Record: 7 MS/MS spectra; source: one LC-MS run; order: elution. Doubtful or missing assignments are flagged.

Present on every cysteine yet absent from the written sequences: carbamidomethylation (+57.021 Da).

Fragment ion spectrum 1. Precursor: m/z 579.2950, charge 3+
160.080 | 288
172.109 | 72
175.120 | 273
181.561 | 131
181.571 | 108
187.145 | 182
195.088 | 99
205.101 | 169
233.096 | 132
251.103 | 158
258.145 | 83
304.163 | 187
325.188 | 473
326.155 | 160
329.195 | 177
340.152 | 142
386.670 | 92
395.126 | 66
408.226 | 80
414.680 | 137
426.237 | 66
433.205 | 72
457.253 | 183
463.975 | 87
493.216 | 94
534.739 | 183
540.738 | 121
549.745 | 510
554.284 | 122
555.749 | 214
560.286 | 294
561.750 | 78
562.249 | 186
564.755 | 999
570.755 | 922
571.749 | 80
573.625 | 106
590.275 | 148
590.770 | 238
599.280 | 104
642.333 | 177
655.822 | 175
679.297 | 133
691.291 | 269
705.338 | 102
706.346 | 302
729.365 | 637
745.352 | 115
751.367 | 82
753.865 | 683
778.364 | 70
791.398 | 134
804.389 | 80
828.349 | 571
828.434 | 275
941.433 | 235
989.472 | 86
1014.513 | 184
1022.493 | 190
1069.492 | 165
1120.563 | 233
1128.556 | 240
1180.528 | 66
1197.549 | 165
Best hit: GPK[Acetyl]TIQQIHEEEER - very strong, 99%
Molecular formula: C73H118N22O27 | Explained intensity: 32%
Explained peaks:
y6	828.349
b3	325.188
y11^2	706.346
y13^3	560.286
y1	175.120
y5	691.291
y9-NH3^2	590.770
y7	941.433
y2	304.163
y4	562.249
y10^2	655.822
y9	1197.549
y8	1069.492
y9-H2O^2	590.275
y6^2	414.680
y12^2	791.398
y9^2	599.280
b4-H2O	408.226
y3	433.205
b4	426.237
y9-NH3	1180.528

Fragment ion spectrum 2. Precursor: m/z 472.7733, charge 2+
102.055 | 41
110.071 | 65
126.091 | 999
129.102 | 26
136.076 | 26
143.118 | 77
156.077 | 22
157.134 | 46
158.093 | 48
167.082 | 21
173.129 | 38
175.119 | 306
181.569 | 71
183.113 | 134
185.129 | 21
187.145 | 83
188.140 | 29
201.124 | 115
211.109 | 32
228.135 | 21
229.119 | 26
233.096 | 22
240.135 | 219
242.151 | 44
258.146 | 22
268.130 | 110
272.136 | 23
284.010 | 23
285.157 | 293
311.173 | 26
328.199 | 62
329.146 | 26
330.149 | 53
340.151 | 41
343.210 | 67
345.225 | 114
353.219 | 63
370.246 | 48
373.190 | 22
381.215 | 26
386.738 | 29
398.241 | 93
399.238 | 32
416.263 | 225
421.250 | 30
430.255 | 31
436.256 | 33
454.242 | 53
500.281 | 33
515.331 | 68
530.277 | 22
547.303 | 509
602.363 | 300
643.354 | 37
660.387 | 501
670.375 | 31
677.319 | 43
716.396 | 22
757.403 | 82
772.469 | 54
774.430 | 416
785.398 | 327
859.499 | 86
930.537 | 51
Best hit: K[Acetyl]NIMAK[Acetyl]R - strong, 90%
Molecular formula: C40H73N13O11S | Explained intensity: 61%
Explained peaks:
imm(K(ac)-NH3)	126.091
y4	547.303
y5	660.387
y6	774.430
y1	175.119
b2	285.157
y3	416.263
y2	345.225
b2-NH3	268.130
b3	398.241
y6-NH3	757.403
a1	143.118
y2-NH3	328.199
y1-NH3	158.093
a3	370.246
AK[Acetyl] internal	242.151
y3-NH3	399.238
b3-NH3	381.215
y4-NH3	530.277
MAK[Acetyl] internal	373.190
NI internal	228.135

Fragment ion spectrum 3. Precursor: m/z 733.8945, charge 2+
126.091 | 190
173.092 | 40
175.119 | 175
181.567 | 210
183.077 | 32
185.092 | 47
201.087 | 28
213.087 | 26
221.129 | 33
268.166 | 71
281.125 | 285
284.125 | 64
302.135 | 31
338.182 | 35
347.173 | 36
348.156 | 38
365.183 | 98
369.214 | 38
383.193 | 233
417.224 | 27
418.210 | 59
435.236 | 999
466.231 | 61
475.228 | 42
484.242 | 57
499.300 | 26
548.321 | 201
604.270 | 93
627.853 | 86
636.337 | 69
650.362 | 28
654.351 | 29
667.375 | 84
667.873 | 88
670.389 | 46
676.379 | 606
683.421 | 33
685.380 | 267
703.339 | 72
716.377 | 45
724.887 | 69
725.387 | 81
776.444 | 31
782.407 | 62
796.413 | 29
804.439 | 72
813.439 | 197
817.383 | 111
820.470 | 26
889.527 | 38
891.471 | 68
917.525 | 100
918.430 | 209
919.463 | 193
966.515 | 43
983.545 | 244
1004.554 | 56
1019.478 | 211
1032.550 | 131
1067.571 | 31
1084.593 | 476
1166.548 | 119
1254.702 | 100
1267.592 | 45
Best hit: DPK[Acetyl]TK[Acetyl]QHIPYR - strong, 90%
Molecular formula: C66H103N19O19 | Explained intensity: 72%
Explained peaks:
y3	435.236
y10^2	676.379
y8	1084.593
y5	685.380
y7	983.545
b3	383.193
y4	548.321
y6	813.439
b7	919.463
imm(K(ac)-NH3)	126.091
y1	175.119
b8	1032.550
y9	1254.702
b3-H2O	365.183
y10-NH3^2	667.873
y9^2	627.853
y10-H2O^2	667.375
precursor-NH3^2	725.387
PK[Acetyl]TK[Acetyl]QH internal	804.439
PK[Acetyl] internal	268.166
b5-H2O	636.337
precursor-H2O^2	724.887
a7	891.471
b6	782.407
b4-H2O	466.231
y3-NH3	418.210
b4	484.242
a8	1004.554
a2	185.092
y7-NH3	966.515
PK[Acetyl]T internal	369.214
y2	338.182
y8-NH3	1067.571
y6-NH3	796.413
b5	654.351
y3-H2O	417.224
b2	213.087

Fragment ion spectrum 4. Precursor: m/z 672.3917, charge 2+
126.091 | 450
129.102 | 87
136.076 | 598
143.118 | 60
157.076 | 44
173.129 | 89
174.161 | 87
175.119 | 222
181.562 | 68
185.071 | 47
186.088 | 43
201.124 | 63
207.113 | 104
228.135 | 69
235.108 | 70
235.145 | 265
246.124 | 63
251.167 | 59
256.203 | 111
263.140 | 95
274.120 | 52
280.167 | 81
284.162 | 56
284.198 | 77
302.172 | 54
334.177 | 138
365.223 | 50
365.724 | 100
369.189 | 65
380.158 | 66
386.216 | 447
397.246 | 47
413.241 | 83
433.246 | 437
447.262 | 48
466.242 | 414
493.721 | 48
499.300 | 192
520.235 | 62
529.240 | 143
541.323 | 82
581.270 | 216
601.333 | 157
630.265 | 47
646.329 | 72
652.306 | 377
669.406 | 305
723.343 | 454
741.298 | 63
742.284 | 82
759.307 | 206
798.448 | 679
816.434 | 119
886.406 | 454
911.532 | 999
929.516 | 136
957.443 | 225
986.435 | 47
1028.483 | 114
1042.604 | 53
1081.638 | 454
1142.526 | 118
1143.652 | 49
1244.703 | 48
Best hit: VYK[Acetyl]LEK[Acetyl]LPNR - strong, 90%
Molecular formula: C62H102N16O17 | Explained intensity: 54%
Explained peaks:
y7	911.532
y6	798.448
imm(Y)	136.076
y8	1081.638
imm(K(ac)-NH3)	126.091
y3	386.216
b3	433.246
y5	669.406
a2	235.145
y1	175.119
y4	499.300
YK[Acetyl] internal	334.177
K[Acetyl]L-CO internal	256.203
b2	263.140
K[Acetyl]LE internal	413.241
y8^2	541.323
K[Acetyl]L internal	284.198
y3-NH3	369.189
imm(K(ac))	143.118
y7-H2O^2	447.262
y9	1244.703

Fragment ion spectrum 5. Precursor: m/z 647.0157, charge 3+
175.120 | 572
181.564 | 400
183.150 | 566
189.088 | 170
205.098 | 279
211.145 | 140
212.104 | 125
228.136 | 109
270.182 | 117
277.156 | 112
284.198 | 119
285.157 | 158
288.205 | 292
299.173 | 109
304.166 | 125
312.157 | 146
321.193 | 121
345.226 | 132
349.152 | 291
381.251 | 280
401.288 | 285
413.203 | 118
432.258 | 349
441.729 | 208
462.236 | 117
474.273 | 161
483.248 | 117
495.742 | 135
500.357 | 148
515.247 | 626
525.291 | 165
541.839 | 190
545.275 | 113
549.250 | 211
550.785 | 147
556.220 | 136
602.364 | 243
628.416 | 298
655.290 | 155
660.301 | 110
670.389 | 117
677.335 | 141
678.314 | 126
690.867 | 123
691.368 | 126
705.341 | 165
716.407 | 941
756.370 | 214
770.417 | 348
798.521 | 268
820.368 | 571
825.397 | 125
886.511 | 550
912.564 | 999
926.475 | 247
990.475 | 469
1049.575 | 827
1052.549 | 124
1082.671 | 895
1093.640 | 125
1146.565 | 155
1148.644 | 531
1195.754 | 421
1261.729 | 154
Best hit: DTINAYIVYK[Acetyl]NK[Acetyl]SAVR - strong, 90%
Molecular formula: C87H139N23O27 | Explained intensity: 36%
Explained peaks:
y6	716.407
y8	1049.575
b5	515.247
y1	175.120
y7	886.511
y9	1148.644
y4	432.258
NAY internal	349.152
y5	602.364
a2	189.088
y8^2	525.291
y10	1261.729
b3-H2O	312.157
y3	345.226
b6	678.314
INAY internal	462.236
b6-H2O	660.301
INA internal	299.173

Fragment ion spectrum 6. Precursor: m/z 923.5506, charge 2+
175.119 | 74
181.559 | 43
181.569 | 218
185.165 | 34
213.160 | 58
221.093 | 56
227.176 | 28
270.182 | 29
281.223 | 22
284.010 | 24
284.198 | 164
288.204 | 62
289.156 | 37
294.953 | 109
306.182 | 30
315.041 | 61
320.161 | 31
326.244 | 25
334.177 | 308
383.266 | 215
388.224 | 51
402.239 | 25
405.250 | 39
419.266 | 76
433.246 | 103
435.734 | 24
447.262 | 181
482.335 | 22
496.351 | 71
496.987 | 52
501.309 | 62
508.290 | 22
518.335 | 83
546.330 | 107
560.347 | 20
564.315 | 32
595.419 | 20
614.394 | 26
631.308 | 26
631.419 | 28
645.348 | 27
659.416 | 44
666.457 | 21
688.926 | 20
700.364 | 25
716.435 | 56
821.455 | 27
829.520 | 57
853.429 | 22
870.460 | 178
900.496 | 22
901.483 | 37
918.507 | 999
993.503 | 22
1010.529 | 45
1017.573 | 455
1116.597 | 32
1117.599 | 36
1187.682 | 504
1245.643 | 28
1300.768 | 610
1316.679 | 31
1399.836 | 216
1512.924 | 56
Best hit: YGILVLK[Acetyl]VPSK[Acetyl]FELR - strong, 90%
Molecular formula: C89H144N20O22 | Explained intensity: 76%
Explained peaks:
y7	918.507
y10	1300.768
y9	1187.682
y8	1017.573
b3	334.177
y11	1399.836
VLK[Acetyl] internal	383.266
b4	447.262
LK[Acetyl] internal	284.198
b5	546.330
a5	518.335
a4	419.266
y1	175.119
LVLK[Acetyl] internal	496.351
y2	288.204
LV internal	213.160
b7	829.520
b2	221.093
y12	1512.924
b6	659.416
y7-NH3	901.483
LV-CO internal	185.165
y4	564.315
a3	306.182
K[Acetyl]V internal	270.182
IL internal	227.176
a6	631.419
y6	821.455
PSK[Acetyl]FE internal	631.308
ILV internal	326.244
y7-H2O	900.496
VLK[Acetyl]V internal	482.335

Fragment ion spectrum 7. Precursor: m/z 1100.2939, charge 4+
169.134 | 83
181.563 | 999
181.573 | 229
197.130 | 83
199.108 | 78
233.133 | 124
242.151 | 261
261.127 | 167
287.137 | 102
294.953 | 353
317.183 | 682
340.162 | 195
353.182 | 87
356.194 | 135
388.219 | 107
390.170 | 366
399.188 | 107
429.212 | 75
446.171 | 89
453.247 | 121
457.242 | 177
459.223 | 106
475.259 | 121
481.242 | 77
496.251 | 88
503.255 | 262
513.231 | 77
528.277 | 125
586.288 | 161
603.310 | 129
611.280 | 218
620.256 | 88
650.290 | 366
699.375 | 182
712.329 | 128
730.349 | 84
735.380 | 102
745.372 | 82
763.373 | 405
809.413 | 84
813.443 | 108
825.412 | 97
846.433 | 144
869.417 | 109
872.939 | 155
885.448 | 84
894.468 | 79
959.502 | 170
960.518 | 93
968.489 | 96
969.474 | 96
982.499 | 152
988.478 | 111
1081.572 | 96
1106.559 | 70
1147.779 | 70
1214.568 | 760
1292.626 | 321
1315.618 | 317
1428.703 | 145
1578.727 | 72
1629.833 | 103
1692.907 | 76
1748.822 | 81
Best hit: none found

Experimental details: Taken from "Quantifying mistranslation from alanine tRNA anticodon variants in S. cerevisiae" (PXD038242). Taxonomy: Saccharomyces cerevisiae. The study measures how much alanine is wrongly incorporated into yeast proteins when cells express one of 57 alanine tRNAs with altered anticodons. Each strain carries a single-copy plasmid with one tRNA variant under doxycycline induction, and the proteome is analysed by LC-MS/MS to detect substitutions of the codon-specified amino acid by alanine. Conditions of this sample: material: cells; medium: medium lacking leucine and uracil. Proteins were cut into peptides with trypsin. Recorded with HCD fragmentation (instrument: Orbitrap Eclipse).